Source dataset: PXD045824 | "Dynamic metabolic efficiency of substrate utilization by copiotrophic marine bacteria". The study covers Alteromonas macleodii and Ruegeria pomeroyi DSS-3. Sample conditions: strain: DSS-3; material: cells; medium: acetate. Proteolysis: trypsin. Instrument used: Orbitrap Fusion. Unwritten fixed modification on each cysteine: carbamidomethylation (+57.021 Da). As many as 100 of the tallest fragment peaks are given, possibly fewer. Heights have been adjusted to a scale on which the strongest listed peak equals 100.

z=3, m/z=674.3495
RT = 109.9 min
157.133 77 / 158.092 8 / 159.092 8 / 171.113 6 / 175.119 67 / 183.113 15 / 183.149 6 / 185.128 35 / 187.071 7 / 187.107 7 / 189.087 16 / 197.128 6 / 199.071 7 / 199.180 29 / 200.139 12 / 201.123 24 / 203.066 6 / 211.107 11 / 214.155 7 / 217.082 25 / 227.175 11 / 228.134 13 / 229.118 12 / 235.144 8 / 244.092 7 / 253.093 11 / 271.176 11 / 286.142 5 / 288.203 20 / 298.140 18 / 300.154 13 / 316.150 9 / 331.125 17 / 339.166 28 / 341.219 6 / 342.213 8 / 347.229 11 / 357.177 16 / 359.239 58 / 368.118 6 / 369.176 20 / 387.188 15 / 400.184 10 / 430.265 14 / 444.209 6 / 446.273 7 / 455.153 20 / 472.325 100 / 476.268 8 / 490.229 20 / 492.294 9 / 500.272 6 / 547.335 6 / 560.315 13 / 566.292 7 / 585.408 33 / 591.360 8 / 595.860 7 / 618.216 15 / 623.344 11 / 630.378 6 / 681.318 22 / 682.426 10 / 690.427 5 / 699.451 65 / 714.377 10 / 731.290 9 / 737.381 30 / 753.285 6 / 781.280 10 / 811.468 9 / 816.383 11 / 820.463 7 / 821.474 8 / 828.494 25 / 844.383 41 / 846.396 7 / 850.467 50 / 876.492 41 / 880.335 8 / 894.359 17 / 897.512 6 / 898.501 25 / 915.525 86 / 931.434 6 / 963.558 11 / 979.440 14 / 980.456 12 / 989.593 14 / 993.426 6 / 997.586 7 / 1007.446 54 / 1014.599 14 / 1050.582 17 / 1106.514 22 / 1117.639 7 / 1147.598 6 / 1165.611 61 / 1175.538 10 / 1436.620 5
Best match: LLSDHDYYVSENLLALR
Reliability: 99%
Formula: C91H141N23O29
Mass error: +0.1 ppm
Share of listed intensity explained: 64%
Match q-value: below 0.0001
From protein: Amidase family protein (SPO3418, Q5LMZ4)
Precursor neutral mass: 2020.027 Da
Order not shown by the fragments: S3-H5
Assignments:
157.133 → internal-LA-CO
158.092 → y(1)-NH3
175.119 → y(1)
183.113 → internal-LS-H2O
185.128 → internal-LA
187.107 → internal-VS
189.087 → internal-SE-CO
199.071 → internal-SE-H2O
199.180 → a(2)
200.139 → internal-NL-CO
201.123 → internal-LS
203.066 → internal-SD
217.082 → internal-SE
227.175 → b(2)
228.134 → internal-NL
244.092 → internal-EN
253.093 → internal-DH
271.176 → y(2)-NH3
288.203 → y(2)
298.140 → internal-LSD-H2O
316.150 → internal-LSD
331.125 → internal-SEN
339.166 → internal-ENL-H2O
341.219 → internal-NLL
342.213 → y(3)-NH3
357.177 → internal-ENL
359.239 → y(3)
368.118 → internal-DHD
444.209 → internal-SENL
455.153 → internal-SDHD
472.325 → y(4)
566.292 → b(5)
585.408 → y(5)
681.318 → b(6)
682.426 → y(6)-NH3
699.451 → y(6)
811.468 → y(7)-NH3
816.383 → a(7)
828.494 → y(7)
844.383 → b(7)
897.512 → y(8)-H2O
898.501 → y(8)-NH3
915.525 → y(8)
1007.446 → b(8)
1014.599 → y(9)
1106.514 → b(9)
1175.538 → b(10)-H2O
1436.620 → b(12)